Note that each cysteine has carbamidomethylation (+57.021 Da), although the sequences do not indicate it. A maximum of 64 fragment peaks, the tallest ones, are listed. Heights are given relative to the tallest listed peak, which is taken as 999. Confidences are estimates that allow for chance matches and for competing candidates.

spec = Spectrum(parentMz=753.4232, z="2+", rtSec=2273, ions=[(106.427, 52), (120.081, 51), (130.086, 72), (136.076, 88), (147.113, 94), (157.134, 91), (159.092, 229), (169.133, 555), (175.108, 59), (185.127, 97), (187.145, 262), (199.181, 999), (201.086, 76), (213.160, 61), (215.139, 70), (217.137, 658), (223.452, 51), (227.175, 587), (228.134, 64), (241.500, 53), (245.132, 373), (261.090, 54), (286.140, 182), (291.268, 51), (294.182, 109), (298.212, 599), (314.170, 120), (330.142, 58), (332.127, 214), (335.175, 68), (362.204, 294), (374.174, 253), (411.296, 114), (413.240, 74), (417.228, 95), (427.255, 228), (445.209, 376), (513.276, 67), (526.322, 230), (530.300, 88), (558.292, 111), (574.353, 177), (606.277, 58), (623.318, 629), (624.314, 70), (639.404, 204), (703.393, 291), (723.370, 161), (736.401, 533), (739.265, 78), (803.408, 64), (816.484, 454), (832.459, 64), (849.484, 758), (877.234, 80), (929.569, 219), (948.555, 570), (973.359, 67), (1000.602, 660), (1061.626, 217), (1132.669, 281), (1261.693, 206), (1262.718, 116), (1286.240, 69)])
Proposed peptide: LMEALVLISNQFK
Conf.: 99%
PTMs: none | Formula: C69H116N16O19S | Error: -0.3 ppm | Cleavages seen: 9 of 12 | Source protein: Exportin-5 (XPO5, Q9HAV4) | Organism: Homo sapiens | Precursor neutral mass: 1504.832 Da
Identified fragments: [(120.08, "F immonium"), (130.09, "y1-NH3"), (147.11, "y1"), (217.14, "a2"), (245.13, "b2"), (294.18, "y2"), (314.17, "internal EAL"), (330.14, "internal SNQ"), (332.13, "internal MEA"), (374.17, "b3"), (413.24, "internal EALV"), (445.21, "b4"), (530.30, "a5"), (558.29, "b5"), (606.28, "y5-NH3"), (623.32, "y5"), (736.40, "y6"), (832.46, "y7-NH3"), (849.48, "y7"), (948.56, "y8"), (1061.63, "y9"), (1132.67, "y10"), (1261.69, "y11")]

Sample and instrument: The biological source of the sample is Homo sapiens. The sample: run type: fraction series; strain: Hep3B; material: cells; health: hepatocellular carcinoma; method: Q Exactive, data-dependent LC-MS/MS; fraction: fraction 23. Spectra were acquired by HCD fragmentation.